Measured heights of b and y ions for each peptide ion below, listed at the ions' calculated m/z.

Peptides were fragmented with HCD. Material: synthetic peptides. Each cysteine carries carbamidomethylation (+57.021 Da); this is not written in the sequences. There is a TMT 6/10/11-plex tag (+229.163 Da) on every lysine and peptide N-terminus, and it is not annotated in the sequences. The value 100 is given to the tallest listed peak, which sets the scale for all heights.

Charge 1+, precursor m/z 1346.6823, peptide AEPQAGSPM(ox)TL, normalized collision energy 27
301.207, 4 <b1> | 430.250, 38 <b2> | 477.238, 15 <y4> | 527.303, 3 <b3> | 564.270, 2 <y5> | 655.361, 23 <b4> | 692.328, 3 <y7> | 726.398, 36 <b5> | 783.420, 21 <b6> | 870.452, 100 <b7> |
917.440, 50 <y9> | 967.505, 2 <b8> | 1046.482, 6 <y10> | 1114.540, 5 <b9> | 1215.588, 9 <b10>

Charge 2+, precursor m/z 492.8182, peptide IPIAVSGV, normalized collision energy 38
118.086, 17 <y1> | 175.108, 26 <y2> | 262.140, 13 <y3> | 343.254, 73 <b1> | 440.307, 4 <b2> | 553.391, 40 <b3> | 624.428, 100 <b4> | 723.497, 15 <b5> | 810.529, 4 <b6> | 867.550, 3 <b7>

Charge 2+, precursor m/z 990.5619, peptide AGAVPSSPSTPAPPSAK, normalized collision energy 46
301.207, 16 <b1> | 358.229, 51 <b2> | 376.276, 15 <y1> | 429.266, 100 <b3> | 447.313, 9 <y2> | 528.334, 39 <b4> | 534.345, 8 <y3> | 631.398, 26 <y4> | 712.419, 4 <b6> | 728.450, 37 <y5> |
799.451, 5 <b7> | 896.540, 2 <y7>

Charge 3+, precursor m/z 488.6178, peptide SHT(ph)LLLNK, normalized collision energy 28
227.634, 1 <b2 2+> | 245.663, 2 <y2 2+> | 302.205, 6 <y3 2+> | 318.141, 26 <b3 2+> | 358.747, 3 <y4 2+> | 374.683, 58 <b4 2+> | 376.276, 36 <y1> | 431.225, 34 <b5 2+> | 454.261, 15 <b2> | 487.767, 5 <b6 2+> |
490.319, 100 <y2> | 544.789, 2 <b7 2+> | 603.403, 82 <y3> | 716.487, 20 <y4> | 748.359, 2 <b4> | 861.443, 5 <b5>

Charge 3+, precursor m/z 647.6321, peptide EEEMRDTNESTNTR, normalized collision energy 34
175.119, 26 <y1> | 276.167, 10 <y2> | 359.213, 3 <b1> | 452.723, 13 <b5 2+> | 488.255, 16 <b2> | 491.257, 3 <y4> | 510.237, 19 <b6 2+> | 578.289, 26 <y5> | 617.298, 61 <b3> | 617.782, 10 <b8 2+> |
662.799, 100 <y11 2+> | 682.304, 32 <b9 2+> | 707.332, 10 <y6> | 725.820, 13 <b10 2+> | 727.320, 13 <y12 2+> | 748.339, 13 <b4> | 776.343, 13 <b11 2+> | 791.842, 19 <y13 2+> | 821.375, 10 <y7> | 833.365, 29 <b12 2+> |
883.889, 23 <b13 2+> | 922.422, 16 <y8> | 1037.449, 13 <y9>

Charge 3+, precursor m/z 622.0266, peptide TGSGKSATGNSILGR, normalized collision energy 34
175.119, 50 <y1> | 703.886, 100 <b11 2+> | 760.428, 50 <b12 2+> | 845.480, 50 <b14 2+>

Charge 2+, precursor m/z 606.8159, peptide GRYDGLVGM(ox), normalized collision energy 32
166.053, 5 <y1> | 223.075, 7 <y2> | 322.143, 2 <y3> | 361.195, 100 <b4 2+> | 389.706, 2 <b5 2+> | 446.248, 4 <b6 2+> | 492.249, 2 <y5> | 495.782, 6 <b7 2+> | 524.293, 6 <b8 2+> | 721.383, 11 <b4> |
891.489, 3 <b6> | 990.557, 3 <b7> | 1047.578, 1 <b8>

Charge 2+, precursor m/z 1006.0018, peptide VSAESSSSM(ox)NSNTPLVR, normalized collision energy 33
175.119, 85 <y1> | 274.187, 6 <y2> | 329.239, 100 <b1> | 387.271, 3 <y3> | 416.271, 62 <b2> | 484.324, 68 <y4> | 487.308, 41 <b3> | 585.372, 18 <y5> | 616.350, 74 <b4> | 699.415, 15 <y6> |
703.382, 35 <b5> | 786.447, 15 <y7> | 790.414, 29 <b6> | 877.446, 21 <b7> | 900.490, 29 <y8> | 964.478, 24 <b8> | 1047.525, 12 <y9> | 1221.589, 6 <y11> | 1312.589, 3 <b11> | 1395.653, 6 <y13> |
1682.765, 6 <y16>

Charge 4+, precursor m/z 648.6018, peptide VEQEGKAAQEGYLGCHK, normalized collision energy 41
257.171, 64 <y2 2+> | 329.239, 20 <b1> | 337.186, 14 <y3 2+> | 365.697, 23 <y4 2+> | 376.276, 100 <y1> | 422.239, 16 <y5 2+> | 458.281, 20 <b2> | 503.771, 2 <y6 2+> | 513.335, 65 <y2> | 532.281, 3 <y7 2+> |
565.335, 41 <b6 2+> | 586.340, 15 <b3> | 596.803, 1 <y8 2+> | 600.853, 49 <b7 2+> | 636.372, 50 <b8 2+> | 673.365, 18 <y3> | 700.401, 39 <b9 2+> | 715.382, 11 <b4> | 730.387, 61 <y4> | 764.922, 35 <b10 2+> |
772.404, 5 <b5> | 793.433, 88 <b11 2+> | 843.471, 17 <y5> | 874.965, 25 <b12 2+> | 931.507, 5 <b13 2+> | 960.017, 5 <b14 2+> | 1006.534, 4 <y6> | 1063.556, 4 <y7> | 1129.662, 2 <b6> | 1192.598, 2 <y8>

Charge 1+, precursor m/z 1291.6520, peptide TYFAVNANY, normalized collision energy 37
331.218, 41 <b1> | 494.281, 65 <b2> | 641.350, 100 <b3> | 712.387, 77 <b4> | 811.455, 19 <b5> | 925.498, 16 <b6> | 996.535, 3 <b7>

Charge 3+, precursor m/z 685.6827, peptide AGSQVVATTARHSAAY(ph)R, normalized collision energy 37
175.119, 69 <y1> | 301.207, 22 <b1> | 358.229, 13 <b2> | 392.661, 19 <y6 2+> | 445.261, 12 <b3> | 489.186, 11 <y3> | 560.223, 20 <y4> | 573.319, 88 <b4> | 607.277, 8 <y10 2+> | 636.367, 55 <b11 2+> |
642.796, 8 <y11 2+> | 647.255, 50 <y5> | 672.388, 100 <b5> | 692.330, 9 <y12 2+> | 704.897, 17 <b12 2+> | 748.413, 23 <b13 2+> | 771.456, 29 <b6> | 783.931, 19 <b14 2+> | 784.314, 63 <y6> | 819.450, 32 <b15 2+> |
842.493, 18 <b7> | 877.920, 26 <y16 2+> | 940.965, 51 <b16 2+> | 943.541, 12 <b8> | 1284.584, 8 <y11>